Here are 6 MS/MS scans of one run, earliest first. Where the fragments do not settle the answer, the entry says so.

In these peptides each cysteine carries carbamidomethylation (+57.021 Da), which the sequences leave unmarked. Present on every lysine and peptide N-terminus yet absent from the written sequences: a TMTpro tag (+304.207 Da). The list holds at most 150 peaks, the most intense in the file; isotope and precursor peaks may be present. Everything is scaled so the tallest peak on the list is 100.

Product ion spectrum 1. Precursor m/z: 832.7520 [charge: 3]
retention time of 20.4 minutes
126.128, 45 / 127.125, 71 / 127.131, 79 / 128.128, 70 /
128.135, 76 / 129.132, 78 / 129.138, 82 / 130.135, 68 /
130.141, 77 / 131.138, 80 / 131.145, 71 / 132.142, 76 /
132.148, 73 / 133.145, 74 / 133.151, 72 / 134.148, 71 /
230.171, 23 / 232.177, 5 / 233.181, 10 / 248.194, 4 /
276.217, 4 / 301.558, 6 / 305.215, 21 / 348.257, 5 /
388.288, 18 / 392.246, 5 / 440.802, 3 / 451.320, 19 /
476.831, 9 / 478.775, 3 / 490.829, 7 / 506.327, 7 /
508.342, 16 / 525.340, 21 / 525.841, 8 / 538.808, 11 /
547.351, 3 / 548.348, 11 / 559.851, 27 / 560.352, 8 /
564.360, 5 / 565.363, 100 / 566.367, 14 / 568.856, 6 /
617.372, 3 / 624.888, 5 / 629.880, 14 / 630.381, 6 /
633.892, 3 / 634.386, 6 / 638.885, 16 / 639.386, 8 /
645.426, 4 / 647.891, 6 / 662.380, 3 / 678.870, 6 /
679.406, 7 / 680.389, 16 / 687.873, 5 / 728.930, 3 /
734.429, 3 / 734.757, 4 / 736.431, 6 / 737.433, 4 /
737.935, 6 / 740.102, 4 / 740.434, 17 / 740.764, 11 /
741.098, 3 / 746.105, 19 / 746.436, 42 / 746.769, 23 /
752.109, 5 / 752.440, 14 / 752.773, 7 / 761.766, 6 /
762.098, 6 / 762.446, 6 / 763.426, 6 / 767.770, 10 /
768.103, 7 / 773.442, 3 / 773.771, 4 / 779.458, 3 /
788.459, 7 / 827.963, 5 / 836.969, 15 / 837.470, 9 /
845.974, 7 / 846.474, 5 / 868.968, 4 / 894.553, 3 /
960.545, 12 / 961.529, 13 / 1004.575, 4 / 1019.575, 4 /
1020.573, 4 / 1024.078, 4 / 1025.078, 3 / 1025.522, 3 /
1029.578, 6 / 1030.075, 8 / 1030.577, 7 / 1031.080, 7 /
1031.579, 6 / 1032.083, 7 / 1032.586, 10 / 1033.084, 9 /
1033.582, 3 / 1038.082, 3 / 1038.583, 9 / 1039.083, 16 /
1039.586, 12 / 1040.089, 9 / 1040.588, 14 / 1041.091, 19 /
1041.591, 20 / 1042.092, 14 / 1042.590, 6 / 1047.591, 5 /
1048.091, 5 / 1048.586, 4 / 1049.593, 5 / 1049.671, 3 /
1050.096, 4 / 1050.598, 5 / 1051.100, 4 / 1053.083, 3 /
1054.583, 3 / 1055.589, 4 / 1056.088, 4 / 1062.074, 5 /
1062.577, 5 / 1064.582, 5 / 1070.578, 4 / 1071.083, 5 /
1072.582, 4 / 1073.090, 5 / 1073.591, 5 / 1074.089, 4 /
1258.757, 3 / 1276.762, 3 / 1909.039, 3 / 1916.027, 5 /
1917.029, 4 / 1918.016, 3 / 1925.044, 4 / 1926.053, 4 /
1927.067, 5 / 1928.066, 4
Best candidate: SRKS(ph)SGT(ph)PTM(ox)NGGK [70%]; alternatively SRKS(ph)SGTPT(ph)M(ox)NGGK [10%]
These differ only in where the modification sits.
Protein match: Fibroblast growth factor 12 (Fgf12, P61329) | Neutral mass: 2495.234 Da
Ions assigned (best match):
126.128	tag reporter
127.125	tag reporter
127.131	tag reporter
128.128	tag reporter
128.135	tag reporter
129.132	tag reporter
129.138	tag reporter
130.135	tag reporter
130.141	tag reporter
131.138	tag reporter
131.145	tag reporter
132.142	tag reporter
132.148	tag reporter
133.145	tag reporter
133.151	tag reporter
134.148	tag reporter
305.215	tag ion
392.246	b1+
451.320	y1+
490.829	b3++
508.342	y2+
525.340	b4-H3PO4++
525.841	b4-H3PO4++ iso1
547.351	y3-H2O+
548.348	b2+
565.363	y3+
566.367	y3+ iso1
568.856	b5-H3PO4++
662.380	y4-NH3+
679.406	y4+
687.873	b7-H3PO4++
762.446	y5-CH4SO+
960.545	y7-CH4SO+
1049.671	b4-H3PO4+

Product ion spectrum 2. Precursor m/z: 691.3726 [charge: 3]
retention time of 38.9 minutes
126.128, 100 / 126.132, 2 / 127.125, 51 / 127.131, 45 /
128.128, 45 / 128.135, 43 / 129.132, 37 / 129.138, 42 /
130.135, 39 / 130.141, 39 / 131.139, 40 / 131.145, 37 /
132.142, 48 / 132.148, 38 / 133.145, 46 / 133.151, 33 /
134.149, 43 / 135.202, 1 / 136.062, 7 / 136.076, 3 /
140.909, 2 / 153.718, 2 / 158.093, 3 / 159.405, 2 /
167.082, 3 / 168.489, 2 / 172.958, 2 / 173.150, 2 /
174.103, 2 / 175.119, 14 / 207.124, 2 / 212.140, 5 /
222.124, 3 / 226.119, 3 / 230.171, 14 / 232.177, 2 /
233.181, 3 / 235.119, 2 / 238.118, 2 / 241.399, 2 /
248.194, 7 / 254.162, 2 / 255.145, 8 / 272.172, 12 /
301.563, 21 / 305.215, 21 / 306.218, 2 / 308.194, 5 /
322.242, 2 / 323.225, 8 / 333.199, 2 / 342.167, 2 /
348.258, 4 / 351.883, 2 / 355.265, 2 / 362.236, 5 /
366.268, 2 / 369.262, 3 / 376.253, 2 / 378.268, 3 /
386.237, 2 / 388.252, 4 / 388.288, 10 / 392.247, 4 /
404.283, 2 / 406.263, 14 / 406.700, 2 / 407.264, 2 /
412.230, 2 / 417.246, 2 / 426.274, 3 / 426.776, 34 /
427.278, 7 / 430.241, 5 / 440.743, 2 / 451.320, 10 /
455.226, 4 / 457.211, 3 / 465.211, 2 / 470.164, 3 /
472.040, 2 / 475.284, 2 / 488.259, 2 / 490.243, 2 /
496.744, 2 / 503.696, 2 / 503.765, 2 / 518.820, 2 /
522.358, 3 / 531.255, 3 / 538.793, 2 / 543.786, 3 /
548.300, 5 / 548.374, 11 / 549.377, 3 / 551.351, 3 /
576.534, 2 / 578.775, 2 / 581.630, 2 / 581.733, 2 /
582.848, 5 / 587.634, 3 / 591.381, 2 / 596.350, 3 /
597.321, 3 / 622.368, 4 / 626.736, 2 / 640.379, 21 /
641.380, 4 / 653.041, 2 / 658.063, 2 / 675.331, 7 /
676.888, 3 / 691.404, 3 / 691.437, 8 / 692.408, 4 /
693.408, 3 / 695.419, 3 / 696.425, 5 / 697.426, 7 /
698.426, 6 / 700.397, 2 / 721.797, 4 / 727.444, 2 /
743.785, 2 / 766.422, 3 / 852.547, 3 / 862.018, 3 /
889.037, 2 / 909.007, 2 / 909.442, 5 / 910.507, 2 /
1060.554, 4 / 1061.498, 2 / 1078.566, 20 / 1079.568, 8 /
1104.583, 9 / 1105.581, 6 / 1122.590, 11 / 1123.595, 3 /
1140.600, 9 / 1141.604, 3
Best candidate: KDPSQTS(ph)PLGTPR [90%]; alternatively KDPSQT(ph)SPLGTPR [5%]
These differ only in where the modification sits.
Mods: phosphorylation on S7 | Monoisotopic mass: 2071.0960 Da | Backbone bonds with an ion: 8 of 12 | Protein match: Pleckstrin homology domain-containing family A member 6 (Plekha6, Q7TQG1) | Neutral mass: 2071.096 Da
Ions assigned (best match):
126.128	tag reporter
126.132	tag reporter
127.125	tag reporter
127.131	tag reporter
128.128	tag reporter
128.135	tag reporter
129.132	tag reporter
129.138	tag reporter
130.135	tag reporter
130.141	tag reporter
131.139	tag reporter
131.145	tag reporter
132.142	tag reporter
132.148	tag reporter
133.145	tag reporter
133.151	tag reporter
134.149	tag reporter
158.093	y1-NH3+
175.119	y1+
254.162	y2-H2O+
255.145	y2-NH3+
272.172	y2+
305.215	tag ion
306.218	tag ion iso1
369.262	b1++
412.230	y4-H2O+
426.776	b2++
427.278	b2++ iso1
430.241	y4+
518.820	b4++
582.848	b5++
622.368	y6-H2O+
640.379	y6+
641.380	y6+ iso1
852.547	b2+
1122.590	y11-H3PO4+
1123.595	y11-H3PO4+ iso1

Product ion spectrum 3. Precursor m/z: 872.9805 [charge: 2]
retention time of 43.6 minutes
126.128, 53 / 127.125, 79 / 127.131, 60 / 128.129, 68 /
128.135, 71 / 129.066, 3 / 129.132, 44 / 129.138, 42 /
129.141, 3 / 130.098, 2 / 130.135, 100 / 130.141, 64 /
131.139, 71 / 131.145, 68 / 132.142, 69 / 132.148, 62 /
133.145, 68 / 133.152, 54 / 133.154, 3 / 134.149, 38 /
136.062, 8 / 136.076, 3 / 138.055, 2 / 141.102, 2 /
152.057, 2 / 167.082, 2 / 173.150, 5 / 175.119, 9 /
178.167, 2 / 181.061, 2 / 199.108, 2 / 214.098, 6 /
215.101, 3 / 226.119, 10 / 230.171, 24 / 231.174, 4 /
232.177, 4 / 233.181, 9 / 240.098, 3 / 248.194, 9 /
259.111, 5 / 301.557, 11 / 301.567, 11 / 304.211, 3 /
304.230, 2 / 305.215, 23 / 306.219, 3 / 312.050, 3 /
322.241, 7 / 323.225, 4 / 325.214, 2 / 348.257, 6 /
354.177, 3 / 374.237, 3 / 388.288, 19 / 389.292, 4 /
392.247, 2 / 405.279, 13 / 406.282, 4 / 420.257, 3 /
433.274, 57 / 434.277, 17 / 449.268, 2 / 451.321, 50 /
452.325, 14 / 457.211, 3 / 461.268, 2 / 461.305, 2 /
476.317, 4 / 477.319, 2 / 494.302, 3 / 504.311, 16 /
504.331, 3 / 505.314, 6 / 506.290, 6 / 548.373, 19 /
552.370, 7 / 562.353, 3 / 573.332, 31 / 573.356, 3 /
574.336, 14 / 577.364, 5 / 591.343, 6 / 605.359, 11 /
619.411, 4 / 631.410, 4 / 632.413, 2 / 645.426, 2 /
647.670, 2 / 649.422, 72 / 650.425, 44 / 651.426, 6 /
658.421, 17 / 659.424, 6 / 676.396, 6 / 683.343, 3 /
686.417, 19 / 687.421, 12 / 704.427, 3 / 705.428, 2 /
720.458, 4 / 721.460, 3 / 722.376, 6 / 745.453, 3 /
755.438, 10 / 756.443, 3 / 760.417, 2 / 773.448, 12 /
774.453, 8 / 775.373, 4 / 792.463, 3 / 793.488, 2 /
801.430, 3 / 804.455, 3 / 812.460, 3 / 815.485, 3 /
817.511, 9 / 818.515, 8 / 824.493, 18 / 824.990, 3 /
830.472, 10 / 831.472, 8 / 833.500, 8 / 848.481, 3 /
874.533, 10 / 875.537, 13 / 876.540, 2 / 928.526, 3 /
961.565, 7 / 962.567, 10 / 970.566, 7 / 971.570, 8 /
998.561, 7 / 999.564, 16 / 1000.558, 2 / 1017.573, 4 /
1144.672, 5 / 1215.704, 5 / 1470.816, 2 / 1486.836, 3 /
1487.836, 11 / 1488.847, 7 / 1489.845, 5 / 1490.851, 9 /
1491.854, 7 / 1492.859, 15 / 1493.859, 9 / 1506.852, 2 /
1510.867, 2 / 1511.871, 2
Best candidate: QAS(ph)ISGPAPTK [55%]; alternatively QASIS(ph)GPAPTK [45%]
These differ only in where the modification sits.
Protein match: Synapsin-1 (Syn1, O88935) | Neutral mass: 1743.946 Da
Ions assigned (best match):
126.128	tag reporter
127.125	tag reporter
127.131	tag reporter
128.129	tag reporter
128.135	tag reporter
129.132	tag reporter
129.138	tag reporter
129.141	tag reporter
130.135	tag reporter
130.141	tag reporter
131.139	tag reporter
131.145	tag reporter
132.142	tag reporter
132.148	tag reporter
133.145	tag reporter
133.152	tag reporter
133.154	tag reporter
134.149	tag reporter
226.119	internal GPA
305.215	tag ion
306.219	tag ion iso1
405.279	a1+
406.282	a1+ iso1
433.274	b1+
434.277	b1+ iso1
451.321	y1+
452.325	y1+ iso1
476.317	a2+
477.319	a2+ iso1
504.311	b2+
505.314	b2+ iso1
552.370	y2+
573.332	b3-H3PO4+
574.336	b3-H3PO4+ iso1
631.410	y3-H2O+
632.413	y3-H2O+ iso1
649.422	y3+
650.425	y3+ iso1
651.426	y3+ iso2
686.417	b4-H3PO4+
687.421	b4-H3PO4+ iso1
720.458	y4+
721.460	y4+ iso1
773.448	b5-H3PO4+
774.453	b5-H3PO4+ iso1
817.511	y5+
818.515	y5+ iso1
830.472	b6-H3PO4+
831.472	b6-H3PO4+ iso1
961.565	y7+
998.561	b8-H3PO4+

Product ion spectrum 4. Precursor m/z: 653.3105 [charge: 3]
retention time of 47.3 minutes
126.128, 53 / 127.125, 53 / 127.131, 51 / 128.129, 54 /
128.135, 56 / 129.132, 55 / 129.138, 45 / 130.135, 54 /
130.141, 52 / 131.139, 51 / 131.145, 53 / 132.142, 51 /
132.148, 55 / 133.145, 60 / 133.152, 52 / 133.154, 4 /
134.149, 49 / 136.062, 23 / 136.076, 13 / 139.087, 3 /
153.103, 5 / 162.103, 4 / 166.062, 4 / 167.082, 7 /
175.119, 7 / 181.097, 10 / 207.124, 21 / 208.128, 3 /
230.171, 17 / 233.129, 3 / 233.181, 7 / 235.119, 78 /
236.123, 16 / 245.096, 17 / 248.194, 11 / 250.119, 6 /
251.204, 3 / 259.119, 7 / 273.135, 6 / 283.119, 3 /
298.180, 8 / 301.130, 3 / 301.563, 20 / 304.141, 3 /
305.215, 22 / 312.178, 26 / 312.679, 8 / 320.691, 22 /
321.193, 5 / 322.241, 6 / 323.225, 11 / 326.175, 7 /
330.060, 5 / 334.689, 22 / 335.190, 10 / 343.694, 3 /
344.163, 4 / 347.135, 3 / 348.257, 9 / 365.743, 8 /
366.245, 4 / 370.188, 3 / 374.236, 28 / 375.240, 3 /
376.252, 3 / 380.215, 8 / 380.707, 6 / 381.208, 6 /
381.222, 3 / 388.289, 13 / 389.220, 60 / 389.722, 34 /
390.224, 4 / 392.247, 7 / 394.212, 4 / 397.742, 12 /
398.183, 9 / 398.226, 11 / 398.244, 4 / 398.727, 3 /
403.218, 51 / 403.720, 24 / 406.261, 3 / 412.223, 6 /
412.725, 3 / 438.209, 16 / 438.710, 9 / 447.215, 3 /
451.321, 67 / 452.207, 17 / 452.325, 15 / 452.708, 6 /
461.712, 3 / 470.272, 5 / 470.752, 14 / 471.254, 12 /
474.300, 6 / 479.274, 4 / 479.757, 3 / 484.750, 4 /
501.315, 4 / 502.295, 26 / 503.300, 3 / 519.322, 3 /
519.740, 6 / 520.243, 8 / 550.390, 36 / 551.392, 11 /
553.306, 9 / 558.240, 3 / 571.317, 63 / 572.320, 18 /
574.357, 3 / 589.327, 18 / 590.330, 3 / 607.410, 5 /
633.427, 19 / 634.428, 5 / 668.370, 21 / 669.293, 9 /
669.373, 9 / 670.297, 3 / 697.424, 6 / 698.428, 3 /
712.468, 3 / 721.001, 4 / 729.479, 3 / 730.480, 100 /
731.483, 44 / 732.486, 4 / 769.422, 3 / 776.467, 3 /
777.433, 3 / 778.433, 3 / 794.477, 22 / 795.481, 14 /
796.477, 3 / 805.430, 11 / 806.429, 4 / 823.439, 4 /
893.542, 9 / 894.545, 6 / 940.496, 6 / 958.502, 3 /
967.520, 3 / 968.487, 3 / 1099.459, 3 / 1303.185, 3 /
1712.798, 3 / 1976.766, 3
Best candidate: SQS(ph)PHY(ph)PM(ox)VK [80%]; alternatively S(ph)QSPHY(ph)PM(ox)VK [20%]
These differ only in where the modification sits.
Protein match: Smad nuclear-interacting protein 1 (Snip1, Q8BIZ6) | Neutral mass: 1956.910 Da
Ions assigned (best match):
126.128	tag reporter
127.125	tag reporter
127.131	tag reporter
128.129	tag reporter
128.135	tag reporter
129.132	tag reporter
129.138	tag reporter
130.135	tag reporter
130.141	tag reporter
131.139	tag reporter
131.145	tag reporter
132.142	tag reporter
132.148	tag reporter
133.145	tag reporter
133.152	tag reporter
133.154	tag reporter
134.149	tag reporter
136.076	imm. Y
305.215	tag ion
365.743	y4-CH4SO++
366.245	y4-CH4SO++ iso1
392.247	b1+
397.742	y4++
398.244	y4++ iso1
412.223	b5-H3PO4++
412.725	b5-H3PO4++ iso1
451.321	y1+
452.207	b5-H2O++
452.325	y1+ iso1
452.708	b5-H2O++ iso1
502.295	b2-H2O+
503.300	b2-H2O+ iso1
550.390	y2+
551.392	y2+ iso1
589.327	b3-H3PO4+
590.330	b3-H3PO4+ iso1
633.427	y3-CH4SO+
634.428	y3-CH4SO+ iso1
669.293	b3-H2O+
670.297	b3-H2O+ iso1
697.424	y3+
698.428	y3+ iso1
730.480	y4-CH4SO+
731.483	y4-CH4SO+ iso1
732.486	y4-CH4SO+ iso2
776.467	y4-H2O+
794.477	y4+
795.481	y4+ iso1
796.477	y4+ iso2
823.439	b5-H3PO4+

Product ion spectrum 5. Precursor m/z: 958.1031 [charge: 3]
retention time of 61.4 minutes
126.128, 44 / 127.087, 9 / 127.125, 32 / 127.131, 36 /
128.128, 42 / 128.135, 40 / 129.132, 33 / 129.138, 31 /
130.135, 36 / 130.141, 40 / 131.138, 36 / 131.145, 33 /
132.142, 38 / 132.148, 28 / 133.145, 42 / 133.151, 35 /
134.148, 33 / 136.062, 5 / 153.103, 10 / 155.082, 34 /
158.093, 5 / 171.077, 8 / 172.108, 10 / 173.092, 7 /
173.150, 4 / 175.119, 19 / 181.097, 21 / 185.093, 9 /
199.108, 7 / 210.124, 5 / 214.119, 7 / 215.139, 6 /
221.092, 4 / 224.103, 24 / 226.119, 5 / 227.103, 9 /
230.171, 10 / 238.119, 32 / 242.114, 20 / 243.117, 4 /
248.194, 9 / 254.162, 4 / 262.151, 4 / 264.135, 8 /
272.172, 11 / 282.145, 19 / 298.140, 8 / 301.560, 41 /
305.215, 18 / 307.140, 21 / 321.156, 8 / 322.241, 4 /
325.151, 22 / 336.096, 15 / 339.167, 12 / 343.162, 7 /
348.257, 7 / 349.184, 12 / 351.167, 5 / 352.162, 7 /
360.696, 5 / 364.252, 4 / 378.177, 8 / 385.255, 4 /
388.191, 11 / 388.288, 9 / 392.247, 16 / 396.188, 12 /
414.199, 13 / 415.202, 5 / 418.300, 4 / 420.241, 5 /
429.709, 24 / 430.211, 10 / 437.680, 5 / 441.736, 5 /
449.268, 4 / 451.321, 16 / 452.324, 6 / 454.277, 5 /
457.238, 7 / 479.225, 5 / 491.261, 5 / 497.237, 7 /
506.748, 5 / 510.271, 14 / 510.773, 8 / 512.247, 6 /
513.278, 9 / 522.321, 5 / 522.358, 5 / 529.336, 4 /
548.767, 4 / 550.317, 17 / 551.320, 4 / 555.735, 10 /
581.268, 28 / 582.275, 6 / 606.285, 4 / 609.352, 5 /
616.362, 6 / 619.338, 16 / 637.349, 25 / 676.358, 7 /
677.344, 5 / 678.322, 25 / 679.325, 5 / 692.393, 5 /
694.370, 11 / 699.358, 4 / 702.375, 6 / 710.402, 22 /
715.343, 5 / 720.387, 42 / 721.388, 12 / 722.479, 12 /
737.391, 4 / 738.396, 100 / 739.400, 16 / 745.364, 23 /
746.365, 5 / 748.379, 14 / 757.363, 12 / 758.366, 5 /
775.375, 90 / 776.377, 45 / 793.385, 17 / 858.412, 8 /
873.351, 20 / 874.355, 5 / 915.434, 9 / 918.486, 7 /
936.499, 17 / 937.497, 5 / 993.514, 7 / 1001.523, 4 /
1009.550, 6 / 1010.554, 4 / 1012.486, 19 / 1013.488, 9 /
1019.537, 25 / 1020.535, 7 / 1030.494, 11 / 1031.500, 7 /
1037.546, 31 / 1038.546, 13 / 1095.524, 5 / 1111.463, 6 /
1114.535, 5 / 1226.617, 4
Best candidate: SGTSTPTTPGSTAIT(ph)PGTPPS(ph)YSSR [55%]; alternatively SGTSTPTTPGSTAITPGT(ph)PPS(ph)YSSR [20%]; alternatively SGTSTPTTPGS(ph)TAITPGTPPS(ph)YSSR [5%]; alternatively SGTSTPTTPGST(ph)AITPGTPPS(ph)YSSR [5%]
These differ only in where the modification sits.
Protein match: Microtubule-associated protein 2 (Map2, P20357) | Neutral mass: 2871.287 Da
Ions assigned (best match):
126.128	tag reporter
127.125	tag reporter
127.131	tag reporter
128.128	tag reporter
128.135	tag reporter
129.132	tag reporter
129.138	tag reporter
130.135	tag reporter
130.141	tag reporter
131.138	tag reporter
131.145	tag reporter
132.142	tag reporter
132.148	tag reporter
133.145	tag reporter
133.151	tag reporter
134.148	tag reporter
158.093	y1-NH3+
175.119	y1+
224.103	internal PGS-H2O
242.114	internal PGS
243.117	internal PGS iso1
262.151	y2+
305.215	tag ion
336.096	internal T(ph)PG
343.162	internal TPGS
349.184	y3+
364.252	a1+
388.191	y7-H3PO4++
392.247	b1+
414.199	internal PGSTA
415.202	internal PGSTA iso1
449.268	b2+
512.247	y4+
522.321	a3+
550.317	b3+
551.320	b3+ iso1
555.735	y10-H2O++
581.268	y5-H3PO4+
582.275	y5-H3PO4+ iso1
609.352	a4+
619.338	b4-H2O+
637.349	b4+
678.322	y6-H3PO4+
679.325	y6-H3PO4+ iso1
710.402	a5+
720.387	b5-H2O+
721.388	b5-H2O+ iso1
738.396	b5+
739.400	b5+ iso1
775.375	y7-H3PO4+
776.377	y7-H3PO4+ iso1
873.351	y7+
874.355	y7+ iso1
918.486	b7-H2O+
936.499	b7+
937.497	b7+ iso1
1009.550	a8+
1010.554	a8+ iso1
1019.537	b8-H2O+
1020.535	b8-H2O+ iso1
1030.494	y10-H3PO4+
1031.500	y10-H3PO4+ iso1
1037.546	b8+
1038.546	b8+ iso1

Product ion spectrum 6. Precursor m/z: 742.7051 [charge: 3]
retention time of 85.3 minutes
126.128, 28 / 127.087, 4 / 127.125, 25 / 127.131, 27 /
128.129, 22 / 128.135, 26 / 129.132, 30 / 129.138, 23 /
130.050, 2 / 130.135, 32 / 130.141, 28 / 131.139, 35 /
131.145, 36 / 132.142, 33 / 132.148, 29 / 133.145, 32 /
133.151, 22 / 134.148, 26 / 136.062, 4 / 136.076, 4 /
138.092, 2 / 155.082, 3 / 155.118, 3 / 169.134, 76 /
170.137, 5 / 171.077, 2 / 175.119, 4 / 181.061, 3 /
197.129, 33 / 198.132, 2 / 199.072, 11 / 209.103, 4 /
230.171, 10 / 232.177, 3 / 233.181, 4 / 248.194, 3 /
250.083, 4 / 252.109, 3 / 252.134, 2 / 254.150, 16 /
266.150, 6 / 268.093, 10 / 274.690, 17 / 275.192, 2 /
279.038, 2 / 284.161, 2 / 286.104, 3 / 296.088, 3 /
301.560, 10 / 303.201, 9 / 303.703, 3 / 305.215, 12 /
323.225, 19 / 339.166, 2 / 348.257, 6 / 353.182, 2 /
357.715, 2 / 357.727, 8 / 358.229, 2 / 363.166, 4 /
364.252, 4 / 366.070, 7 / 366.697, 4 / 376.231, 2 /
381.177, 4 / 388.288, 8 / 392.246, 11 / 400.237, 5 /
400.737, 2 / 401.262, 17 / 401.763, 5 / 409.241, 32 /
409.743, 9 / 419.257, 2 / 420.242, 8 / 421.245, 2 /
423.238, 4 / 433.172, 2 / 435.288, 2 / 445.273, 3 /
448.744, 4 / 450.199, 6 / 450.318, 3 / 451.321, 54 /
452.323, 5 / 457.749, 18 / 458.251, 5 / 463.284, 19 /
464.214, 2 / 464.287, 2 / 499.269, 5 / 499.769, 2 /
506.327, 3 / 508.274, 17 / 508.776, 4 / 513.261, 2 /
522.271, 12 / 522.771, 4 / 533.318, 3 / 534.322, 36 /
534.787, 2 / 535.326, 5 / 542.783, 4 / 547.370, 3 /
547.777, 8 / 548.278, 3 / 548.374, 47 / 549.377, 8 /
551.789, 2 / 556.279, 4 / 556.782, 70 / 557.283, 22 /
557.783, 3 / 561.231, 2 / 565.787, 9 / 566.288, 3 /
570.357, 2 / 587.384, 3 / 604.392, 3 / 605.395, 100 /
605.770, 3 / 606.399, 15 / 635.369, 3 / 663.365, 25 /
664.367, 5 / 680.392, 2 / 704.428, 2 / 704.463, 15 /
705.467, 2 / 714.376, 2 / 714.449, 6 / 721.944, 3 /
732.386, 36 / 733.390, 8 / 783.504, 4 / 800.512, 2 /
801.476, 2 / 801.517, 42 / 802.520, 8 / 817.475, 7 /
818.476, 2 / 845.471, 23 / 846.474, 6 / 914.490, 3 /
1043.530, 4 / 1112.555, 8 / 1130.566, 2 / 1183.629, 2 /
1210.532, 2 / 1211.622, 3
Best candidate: SAAES(ph)ISES(ph)VPVGPK [55%]; alternatively SAAES(ph)IS(ph)ESVPVGPK [45%]
These differ only in where the modification sits.
Protein match: Ubiquitin carboxyl-terminal hydrolase 5 (Usp5, P56399) | Neutral mass: 2225.093 Da
Ions assigned (best match):
126.128	tag reporter
127.087	internal GP-CO
127.125	tag reporter
127.131	tag reporter
128.129	tag reporter
128.135	tag reporter
129.132	tag reporter
129.138	tag reporter
130.135	tag reporter
130.141	tag reporter
131.139	tag reporter
131.145	tag reporter
132.142	tag reporter
132.148	tag reporter
133.145	tag reporter
133.151	tag reporter
134.148	tag reporter
155.082	internal GP
169.134	internal VP-CO
170.137	internal VP-CO iso1
197.129	internal VP
198.132	internal VP iso1
254.150	internal PVG
274.690	y2++
275.192	y2++ iso1
303.201	y3++
303.703	y3++ iso1
305.215	tag ion
364.252	a1+
392.246	b1+
401.262	y5++
401.763	y5++ iso1
435.288	a2+
445.273	b2-H2O+
451.321	y1+
452.323	y1+ iso1
463.284	b2+
464.287	b2+ iso1
506.327	a3+
534.322	b3+
535.326	b3+ iso1
548.374	y2+
549.377	y2+ iso1
587.384	y3-H2O+
605.395	y3+
606.399	y3+ iso1
635.369	a4+
663.365	b4+
664.367	b4+ iso1
704.463	y4+
705.467	y4+ iso1
732.386	b5-H3PO4+
733.390	b5-H3PO4+ iso1
801.517	y5+
802.520	y5+ iso1
845.471	b6-H3PO4+
846.474	b6-H3PO4+ iso1

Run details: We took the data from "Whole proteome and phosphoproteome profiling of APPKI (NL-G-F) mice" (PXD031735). This sample is of Mus musculus origin. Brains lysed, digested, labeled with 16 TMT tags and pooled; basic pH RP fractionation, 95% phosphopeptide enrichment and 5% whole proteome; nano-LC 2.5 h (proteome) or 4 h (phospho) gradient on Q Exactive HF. Sample details: material: brain. Cleavage enzyme: trypsin. Measured on Q Exactive HF (HCD).